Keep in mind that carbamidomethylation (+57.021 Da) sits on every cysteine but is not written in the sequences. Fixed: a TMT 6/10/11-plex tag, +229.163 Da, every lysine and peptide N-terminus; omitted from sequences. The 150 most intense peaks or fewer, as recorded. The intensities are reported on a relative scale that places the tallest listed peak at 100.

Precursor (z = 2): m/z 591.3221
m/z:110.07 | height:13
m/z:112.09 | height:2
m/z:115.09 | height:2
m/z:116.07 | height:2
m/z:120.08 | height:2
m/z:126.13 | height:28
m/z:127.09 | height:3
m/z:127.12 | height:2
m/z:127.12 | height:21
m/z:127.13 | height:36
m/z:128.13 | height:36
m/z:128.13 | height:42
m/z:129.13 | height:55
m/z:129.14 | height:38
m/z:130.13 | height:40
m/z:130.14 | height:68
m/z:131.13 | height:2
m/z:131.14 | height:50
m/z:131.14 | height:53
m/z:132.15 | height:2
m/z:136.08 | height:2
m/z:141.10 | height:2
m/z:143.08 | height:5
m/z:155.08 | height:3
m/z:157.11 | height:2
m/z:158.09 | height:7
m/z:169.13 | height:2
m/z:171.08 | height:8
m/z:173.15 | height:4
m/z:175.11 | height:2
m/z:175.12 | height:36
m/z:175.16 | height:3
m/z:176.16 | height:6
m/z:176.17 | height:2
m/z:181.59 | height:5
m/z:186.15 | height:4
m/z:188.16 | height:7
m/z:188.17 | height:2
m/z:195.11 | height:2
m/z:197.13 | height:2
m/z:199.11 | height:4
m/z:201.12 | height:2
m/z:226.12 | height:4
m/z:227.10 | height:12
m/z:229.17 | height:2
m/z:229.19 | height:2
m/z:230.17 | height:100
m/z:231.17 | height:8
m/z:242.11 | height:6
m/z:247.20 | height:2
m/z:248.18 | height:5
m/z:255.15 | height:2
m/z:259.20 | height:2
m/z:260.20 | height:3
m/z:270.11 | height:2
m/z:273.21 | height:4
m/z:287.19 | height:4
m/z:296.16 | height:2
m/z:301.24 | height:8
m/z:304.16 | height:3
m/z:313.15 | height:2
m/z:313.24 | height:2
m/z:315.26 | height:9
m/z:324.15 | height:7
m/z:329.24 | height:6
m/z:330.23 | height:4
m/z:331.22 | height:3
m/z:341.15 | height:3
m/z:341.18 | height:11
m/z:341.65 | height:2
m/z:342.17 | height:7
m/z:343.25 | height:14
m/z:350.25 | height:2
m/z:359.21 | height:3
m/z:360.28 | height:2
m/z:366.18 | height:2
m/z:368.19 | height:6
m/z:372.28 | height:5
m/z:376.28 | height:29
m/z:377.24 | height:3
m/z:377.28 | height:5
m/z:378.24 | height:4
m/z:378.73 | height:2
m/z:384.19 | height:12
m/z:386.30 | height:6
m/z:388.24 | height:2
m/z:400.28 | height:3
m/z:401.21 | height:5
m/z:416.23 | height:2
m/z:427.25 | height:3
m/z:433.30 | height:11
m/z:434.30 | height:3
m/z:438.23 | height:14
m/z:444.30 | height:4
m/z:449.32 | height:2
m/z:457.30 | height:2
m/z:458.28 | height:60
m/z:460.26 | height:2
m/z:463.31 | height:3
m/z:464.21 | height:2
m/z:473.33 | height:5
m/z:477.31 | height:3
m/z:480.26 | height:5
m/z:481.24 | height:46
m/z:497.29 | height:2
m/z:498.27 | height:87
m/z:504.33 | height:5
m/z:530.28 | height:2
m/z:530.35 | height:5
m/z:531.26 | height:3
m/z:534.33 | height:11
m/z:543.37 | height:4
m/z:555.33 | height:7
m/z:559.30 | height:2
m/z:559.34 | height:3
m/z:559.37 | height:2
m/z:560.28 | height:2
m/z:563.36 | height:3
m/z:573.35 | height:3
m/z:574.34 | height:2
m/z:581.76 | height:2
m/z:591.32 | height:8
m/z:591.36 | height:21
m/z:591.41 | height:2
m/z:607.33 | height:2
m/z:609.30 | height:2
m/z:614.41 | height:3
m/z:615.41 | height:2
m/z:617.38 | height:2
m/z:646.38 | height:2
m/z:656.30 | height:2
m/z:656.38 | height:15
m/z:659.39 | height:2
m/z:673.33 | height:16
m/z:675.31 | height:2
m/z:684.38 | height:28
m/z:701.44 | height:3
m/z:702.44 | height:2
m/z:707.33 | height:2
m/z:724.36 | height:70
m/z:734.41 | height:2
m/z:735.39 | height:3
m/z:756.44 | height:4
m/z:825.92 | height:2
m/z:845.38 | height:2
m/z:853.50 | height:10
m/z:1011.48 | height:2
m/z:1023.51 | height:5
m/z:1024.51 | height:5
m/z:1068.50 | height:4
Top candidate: LDPEPPER - 0.99
Modifications: only the fixed ones | Chemical formula: C49[13C]4H85N12[15N]O17 | Monoisotopic mass: 1180.6291 Da | Mass error: +0.5 ppm | Share of listed intensity explained: 70% | Cleavages seen: 7 of 7 | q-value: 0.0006 | Measured neutral mass: 1180.630 Da | Order taken from the database: none
Ions assigned: immonium R-NH3 = 112.09, tag reporter = 126.13, tag reporter = 127.12, tag reporter = 127.12, tag reporter = 127.13, tag reporter = 128.13, tag reporter = 128.13, tag reporter = 129.13, tag reporter = 129.14, tag reporter = 130.13, tag reporter = 130.14, tag reporter = 131.13, tag reporter = 131.14, tag reporter = 131.14, tag reporter+i = 132.15, y1-H2O = 157.11, y1-NH3 = 158.09, y1 = 175.12, int. PP = 195.11, int. PE-CO = 199.11, int. PE = 227.10, intact tag = 230.17, intact tag+i = 231.17, y2 = 304.16, a1 = 315.26, int. PEP = 324.15, b1 = 343.25, y3-NH3 = 384.19, y3 = 401.21, b2 = 458.28, y4-H2O = 480.26, y4-NH3 = 481.24, y4 = 498.27, b3 = 555.33, precursor^2 = 591.32, y5-H2O = 609.30, a4 = 656.38, b4 = 684.38, y6-NH3 = 707.33, y6 = 724.36

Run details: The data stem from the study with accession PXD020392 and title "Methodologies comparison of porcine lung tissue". Sampled organism(s): Sus scrofa domesticus. Conditions of this sample: material: lung tissue; tmt mix: control and hydrogen sulfide inhalation lung samples; fraction: fraction 4. Protease for the digest: trypsin. The instrument was Orbitrap Fusion Lumos, and the fragmentation method was HCD.